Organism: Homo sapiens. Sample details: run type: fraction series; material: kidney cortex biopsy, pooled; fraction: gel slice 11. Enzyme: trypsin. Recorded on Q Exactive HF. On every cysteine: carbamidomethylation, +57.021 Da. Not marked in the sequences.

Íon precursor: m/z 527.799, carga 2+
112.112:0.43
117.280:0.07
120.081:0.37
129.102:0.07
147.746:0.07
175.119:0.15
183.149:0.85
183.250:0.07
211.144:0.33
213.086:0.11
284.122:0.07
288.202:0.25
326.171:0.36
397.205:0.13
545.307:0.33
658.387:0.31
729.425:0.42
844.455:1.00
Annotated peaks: 175.119: y1, 288.202: y2, 545.307: y4, 658.387: y5, 729.425: y6, 844.455: y7, 211.144: b2, 326.171: b3, 397.205: b4, 112.112: a1, 183.149: a2
Peptide: (+26)-LADALQELR (0.90)
Explained intensity: 85%; Protein: Prelamin-A/C (LMNA, P02545); Organism: Homo sapiens; Residues the ladder does not order: L1-A2, Q6-E7